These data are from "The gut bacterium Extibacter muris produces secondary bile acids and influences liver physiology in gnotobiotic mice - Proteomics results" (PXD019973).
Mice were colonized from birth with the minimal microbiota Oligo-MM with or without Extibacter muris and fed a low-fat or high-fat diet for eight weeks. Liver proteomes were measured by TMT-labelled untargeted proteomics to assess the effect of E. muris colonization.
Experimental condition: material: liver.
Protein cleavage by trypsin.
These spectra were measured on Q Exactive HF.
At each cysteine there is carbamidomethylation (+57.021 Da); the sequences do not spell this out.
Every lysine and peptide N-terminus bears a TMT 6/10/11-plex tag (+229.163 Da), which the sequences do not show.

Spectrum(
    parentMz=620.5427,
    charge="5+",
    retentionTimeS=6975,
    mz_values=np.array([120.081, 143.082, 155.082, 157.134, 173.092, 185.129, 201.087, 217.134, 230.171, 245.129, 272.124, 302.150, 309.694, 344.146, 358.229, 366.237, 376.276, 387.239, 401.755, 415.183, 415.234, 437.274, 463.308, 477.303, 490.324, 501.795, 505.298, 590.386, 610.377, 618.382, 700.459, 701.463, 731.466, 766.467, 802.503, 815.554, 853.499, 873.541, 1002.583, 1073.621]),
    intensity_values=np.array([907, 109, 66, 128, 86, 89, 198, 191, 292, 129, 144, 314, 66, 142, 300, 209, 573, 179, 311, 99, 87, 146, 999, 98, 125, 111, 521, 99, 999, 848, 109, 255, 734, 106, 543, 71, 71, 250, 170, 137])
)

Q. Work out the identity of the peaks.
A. 376.276 [y1]; 463.308 [y2]; 610.377 [y3]; 766.467 [y5]; 853.499 [y6]; 358.229 [b1]; 505.298 [b2]; 618.382 [b3]; 731.466 [b4]; 802.503 [b5]; 873.541 [b6]; 1002.583 [b7]; 1073.621 [b8]; 477.303 [a2]; 590.386 [a3]; 143.082 [internal-AA]; 157.134 [internal-LA-CO]; 173.092 [internal-AE-CO]; 185.129 [internal-LA]; 201.087 [internal-AE]; 217.134 [internal-PF-CO]; 245.129 [internal-PF]; 272.124 [internal-AAE]; 302.150 [internal-PFG]; 344.146 [internal-IDD]; 415.183 [internal-AIDD]; 415.234 [internal-IPFG]; 120.081 [immonium F]; 230.171 [whole tag]

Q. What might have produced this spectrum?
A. QFLLAAEAIDDIPFGITSNSGVFSK
Probability correct: 0.99

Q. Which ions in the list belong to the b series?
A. b1, b2, b3, b4, b5, b6, b7 and b8.